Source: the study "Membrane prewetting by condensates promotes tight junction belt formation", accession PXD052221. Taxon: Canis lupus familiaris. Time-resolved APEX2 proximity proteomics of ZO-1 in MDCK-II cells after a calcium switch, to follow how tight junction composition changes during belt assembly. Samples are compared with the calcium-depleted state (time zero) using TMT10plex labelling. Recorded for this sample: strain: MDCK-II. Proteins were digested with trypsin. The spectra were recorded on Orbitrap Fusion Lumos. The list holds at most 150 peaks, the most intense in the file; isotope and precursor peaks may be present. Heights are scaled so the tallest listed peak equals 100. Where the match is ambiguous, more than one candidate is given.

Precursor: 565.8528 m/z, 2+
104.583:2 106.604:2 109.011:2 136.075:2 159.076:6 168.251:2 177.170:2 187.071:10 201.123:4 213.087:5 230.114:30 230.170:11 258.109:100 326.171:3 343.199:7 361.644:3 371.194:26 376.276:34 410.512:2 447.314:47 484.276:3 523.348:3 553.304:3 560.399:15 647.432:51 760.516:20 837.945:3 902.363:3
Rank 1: EAGLLASLK(+229.16)
Chance of being right: 0.85
Other possibilities: EAGLLSALK(+229.16) - 0.05
These differ by one swap of neighbours.
PTMs: a TMT 6/10/11-plex tag on K9
Formula: C48[13C]4H92N11[15N]O15
Calculated monoisotopic mass: 1129.6910 Da
Mass error: +0.1 ppm
Intensity explained: 73%
Taxon: Canis lupus
Neutral mass: 1129.691 Da
Order not shown by the fragments: E1-G3, A6-L8
Peak assignments for the first candidate: 258.11 [b3+], 647.43 [y4+], 376.28 [y1+], 230.11 [a3+], 371.19 [b4+], 760.52 [y5+], 230.17 [intact tag], 343.20 [a4+], 159.08 [int(AS)], 201.12 [int(SL)], 484.28 [b5+]